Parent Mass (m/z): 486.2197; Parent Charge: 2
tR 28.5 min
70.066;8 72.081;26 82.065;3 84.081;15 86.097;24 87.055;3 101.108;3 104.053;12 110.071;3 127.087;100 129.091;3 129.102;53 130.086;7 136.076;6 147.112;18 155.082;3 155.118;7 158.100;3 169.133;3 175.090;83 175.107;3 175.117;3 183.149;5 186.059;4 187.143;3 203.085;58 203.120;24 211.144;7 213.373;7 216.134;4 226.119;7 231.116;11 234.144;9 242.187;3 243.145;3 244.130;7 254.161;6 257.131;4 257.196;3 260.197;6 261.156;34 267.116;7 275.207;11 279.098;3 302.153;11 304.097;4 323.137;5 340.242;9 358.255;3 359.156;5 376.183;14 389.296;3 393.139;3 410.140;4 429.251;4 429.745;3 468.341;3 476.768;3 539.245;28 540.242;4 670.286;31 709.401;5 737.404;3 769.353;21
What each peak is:
mz,ion
72.081,imm V
84.081,imm K-17
87.055,imm N
101.108,imm K
104.053,imm M
129.102,y1-18
130.086,y1-17
136.076,imm Y
147.112,y1
175.090,a2
203.085,b2
203.120,MV-28 internal
231.116,MV internal
243.145,y2-18
244.130,y2-17
261.156,y2
279.098,YD internal
302.153,b3
359.156,y3-17
376.183,y3
393.139,YDN internal
410.140,MYD internal
539.245,y4
670.286,y5
769.353,y6
Peptide: AMVMYDNK, probability 99%
Precursor error: -0.4 ppm; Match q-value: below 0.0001; Measured neutral mass: 970.425 Da; Order not shown by the fragments: A1-M2

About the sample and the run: organism=Maribacter sp. MAR_2009_72. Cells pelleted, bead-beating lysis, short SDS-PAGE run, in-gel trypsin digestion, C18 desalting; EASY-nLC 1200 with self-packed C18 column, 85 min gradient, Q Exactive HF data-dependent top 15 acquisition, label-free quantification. Sample conditions: strain: MAR_2009_72 (DSM 29384); material: cells; medium: HaHa_100V with 0.3 g/L casamino acids; treatment: galactose; dose: 2 g/L; time: harvest at OD600 0.25. The sample was digested using trypsin. MS instrument: Q Exactive HF | fragmentation: HCD.